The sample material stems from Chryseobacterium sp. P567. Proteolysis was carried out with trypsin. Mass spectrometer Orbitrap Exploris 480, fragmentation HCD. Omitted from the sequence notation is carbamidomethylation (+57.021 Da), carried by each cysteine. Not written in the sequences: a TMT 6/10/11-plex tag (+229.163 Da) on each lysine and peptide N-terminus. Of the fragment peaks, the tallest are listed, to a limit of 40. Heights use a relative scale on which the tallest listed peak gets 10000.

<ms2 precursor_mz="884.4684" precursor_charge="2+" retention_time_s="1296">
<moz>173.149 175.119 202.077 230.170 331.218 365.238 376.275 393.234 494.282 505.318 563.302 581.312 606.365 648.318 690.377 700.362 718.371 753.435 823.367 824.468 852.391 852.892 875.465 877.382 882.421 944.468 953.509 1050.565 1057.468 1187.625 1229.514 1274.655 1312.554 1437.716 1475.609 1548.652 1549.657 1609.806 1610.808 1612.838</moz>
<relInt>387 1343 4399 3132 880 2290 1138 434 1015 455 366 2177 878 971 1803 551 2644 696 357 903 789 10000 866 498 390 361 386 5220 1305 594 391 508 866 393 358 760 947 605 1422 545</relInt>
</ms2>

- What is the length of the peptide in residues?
  Number of residues: 11.

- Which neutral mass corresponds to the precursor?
  The calculation (m/z − 1.00728) × 2 returns 1766.922 Da.

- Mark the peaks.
  1050.565 y7 | 230.170 tag ion | 718.371 b4 | 581.312 b3 | 690.377 a4 | 376.275 y1 | 494.282 b2 | 824.468 y5 | 331.218 b1 | 606.365 y3 | 875.465 parent-H2O 2+ | 753.435 y4 | 1187.625 y8 | 700.362 b4-H2O | 1274.655 y9 | 505.318 y2 | 1437.716 y10 | 953.509 y6 | 563.302 b3-H2O | 944.468 b6

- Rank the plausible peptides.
  TYSHPEAFTEK
Confidence: high, 99%

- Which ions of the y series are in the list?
  y1, y2, y3, y4, y5, y6, y7, y8, y9 and y10.